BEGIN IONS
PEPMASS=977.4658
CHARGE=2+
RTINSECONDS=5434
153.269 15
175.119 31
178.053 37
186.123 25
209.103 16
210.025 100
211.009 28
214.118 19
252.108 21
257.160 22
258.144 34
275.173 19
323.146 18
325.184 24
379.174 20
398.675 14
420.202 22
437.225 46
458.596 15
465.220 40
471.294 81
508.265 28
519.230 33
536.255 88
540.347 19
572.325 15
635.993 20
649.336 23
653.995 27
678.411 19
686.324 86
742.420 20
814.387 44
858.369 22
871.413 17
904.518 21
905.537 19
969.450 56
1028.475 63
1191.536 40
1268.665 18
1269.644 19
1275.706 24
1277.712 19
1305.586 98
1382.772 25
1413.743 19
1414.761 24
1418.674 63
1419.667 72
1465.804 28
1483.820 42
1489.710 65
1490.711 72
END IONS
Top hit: NVNHALNYGIGDYAYNR (tentative, 50%); else NVNHAINYGIGDYAYNR (tentative, 50%)
Leucine and isoleucine cannot be told apart here.
Neutral mass: 1952.917 Da
Identified fragments (first sequence): y1+ (175.119), y5+ (686.324), y7+ (858.369), y9+ (1028.475), y10+ (1191.536), y11+ (1305.586), y12+ (1418.674), y13+ (1489.710), b2+ (214.118), b4+ (465.220), b5+ (536.255), b6+ (649.336), b5-NH3+ (519.230), a2+ (186.123), a4+ (437.225), a5+ (508.265), int. NHA (323.146), y12+ M+1 (1419.667), y13+ M+1 (1490.711)

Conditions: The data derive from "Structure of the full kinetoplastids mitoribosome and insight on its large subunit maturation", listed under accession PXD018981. The study's record names Leishmania tarentolae and Trypanosoma cruzi cruzi. Proteins were subjected to digestion with trypsin. MS used: Q Exactive.